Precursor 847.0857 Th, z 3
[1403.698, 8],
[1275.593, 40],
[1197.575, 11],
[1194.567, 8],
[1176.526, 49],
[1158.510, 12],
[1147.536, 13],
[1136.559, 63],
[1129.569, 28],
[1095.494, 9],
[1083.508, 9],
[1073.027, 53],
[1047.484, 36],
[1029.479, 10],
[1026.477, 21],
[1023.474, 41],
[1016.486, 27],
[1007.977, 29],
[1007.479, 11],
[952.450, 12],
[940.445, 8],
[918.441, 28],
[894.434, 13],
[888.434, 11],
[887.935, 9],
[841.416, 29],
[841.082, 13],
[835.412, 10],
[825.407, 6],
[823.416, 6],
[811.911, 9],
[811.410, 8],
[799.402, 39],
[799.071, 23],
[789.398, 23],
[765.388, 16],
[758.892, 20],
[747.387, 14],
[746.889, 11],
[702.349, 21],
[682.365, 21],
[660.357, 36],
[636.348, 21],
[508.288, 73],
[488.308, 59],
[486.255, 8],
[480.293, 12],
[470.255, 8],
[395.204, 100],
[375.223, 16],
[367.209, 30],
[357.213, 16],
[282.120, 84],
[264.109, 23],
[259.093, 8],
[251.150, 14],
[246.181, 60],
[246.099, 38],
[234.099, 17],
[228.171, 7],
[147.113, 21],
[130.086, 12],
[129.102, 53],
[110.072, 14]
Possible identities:
1. GSHLIQEEEIKVEEEQ(+0.98)GDIEVK - 99%
Mods: deamidation on Q16
Formula: C108H175N27O43
Calculated mass: 2538.2337 Da
Precursor mass error: +0.6 ppm
Matched intensity: 93%
Cleavages seen: 19 of 21
Species: Homo sapiens
Observed mass: 2538.235 Da
Peak labels: imm H at 110.072, y1-H2O at 129.102, y1-NH3 at 130.086, y1 at 147.113, y2-H2O at 228.171, y2 at 246.181, internal HL at 251.150, internal EE at 259.093, b3-H2O at 264.109, b3 at 282.120, y3-H2O at 357.213, a4 at 367.209, y3 at 375.223, b4 at 395.204, a5 at 480.293, internal KVEE at 486.255, y4 at 488.308, b5 at 508.288, b6 at 636.348, y6 at 660.357, b12 2+ at 682.365, y12 2+ at 702.349, b13 2+ at 746.889, b13 2+ 13C at 747.387, y13 2+ at 758.892, b7 at 765.388, y7 at 789.398, y20 3+ at 799.071, y20 3+ 13C at 799.402, b14 2+ at 811.410, b14 2+ 13C at 811.911, y14 2+ at 823.416, precursor-H2O 3+ at 841.082, precursor-NH3 3+ at 841.416, y15 2+ at 887.935, y15 2+ 13C at 888.434, b8 at 894.434, y8 at 918.441, b16 2+ at 940.445, y16 2+ at 952.450, y17-H2O 2+ at 1007.479, y17-NH3 2+ at 1007.977, y17 2+ at 1016.486, b9 at 1023.474, b18 2+ at 1026.477, y9-H2O at 1029.479, y9 at 1047.484, y18 2+ at 1073.027, y19 2+ at 1129.569, b10 at 1136.559, b20 2+ at 1147.536, y10-H2O at 1158.510, y10 at 1176.526, y11 at 1275.593, y12 at 1403.698

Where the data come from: Organism(s): Homo sapiens. The protease used was trypsin. The spectra were recorded with HCD fragmentation.